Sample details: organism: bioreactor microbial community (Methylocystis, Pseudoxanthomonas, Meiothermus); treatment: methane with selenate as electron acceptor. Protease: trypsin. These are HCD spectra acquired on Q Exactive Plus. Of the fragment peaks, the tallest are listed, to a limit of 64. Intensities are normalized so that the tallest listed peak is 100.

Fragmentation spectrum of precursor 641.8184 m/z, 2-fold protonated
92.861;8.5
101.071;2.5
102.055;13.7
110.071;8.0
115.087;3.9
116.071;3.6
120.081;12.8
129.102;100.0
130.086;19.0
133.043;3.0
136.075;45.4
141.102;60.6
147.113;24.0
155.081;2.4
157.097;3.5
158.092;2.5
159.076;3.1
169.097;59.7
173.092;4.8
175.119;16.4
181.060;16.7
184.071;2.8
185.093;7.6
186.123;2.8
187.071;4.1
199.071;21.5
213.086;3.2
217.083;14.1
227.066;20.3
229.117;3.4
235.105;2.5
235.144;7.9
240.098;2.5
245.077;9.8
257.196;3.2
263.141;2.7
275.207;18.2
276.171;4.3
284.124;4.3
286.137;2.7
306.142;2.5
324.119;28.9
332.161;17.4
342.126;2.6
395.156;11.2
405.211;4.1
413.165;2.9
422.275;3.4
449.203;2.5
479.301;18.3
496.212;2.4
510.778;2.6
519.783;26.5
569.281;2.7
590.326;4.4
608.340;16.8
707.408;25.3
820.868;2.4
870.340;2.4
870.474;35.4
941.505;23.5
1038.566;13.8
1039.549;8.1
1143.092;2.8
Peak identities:
  129.102 y(1)-H2O
  141.102 int PA-CO
  169.097 int PA
  136.075 Y immonium
  870.474 y(7)
  324.119 b(3)-H2O
  519.783 y(9)²⁺
  707.408 y(6)
  147.113 y(1)
  941.505 y(8)
  227.066 b(2)-H2O
  130.086 y(1)-NH3
  479.301 y(4)
  275.207 y(2)
  332.161 int PAY
  608.340 y(5)
  217.083 a(2)
  1038.566 y(9)
  102.055 a(1)
  120.081 F immonium
  395.156 b(4)-H2O
  245.077 b(2)
  235.144 int YV-CO
  185.093 int DP-CO
  590.326 y(5)-H2O
  276.171 int FK
  284.124 int DPA
  187.071 int EG
  229.117 int VE
  422.275 y(3)
  213.086 int DP
  257.196 y(2)-H2O
  159.076 int EG-CO
  413.165 b(4)
  286.137 int VEG
  263.141 int YV
  342.126 b(3)
  510.778 y(9)-H2O²⁺
  449.203 int YVEG
  235.105 int AY
Top hit: EDPAYVEGFKK
Conf.: firm, 99%
PTMs: none
Chemical formula: C59H87N13O19
Cleavages seen: 9 of 10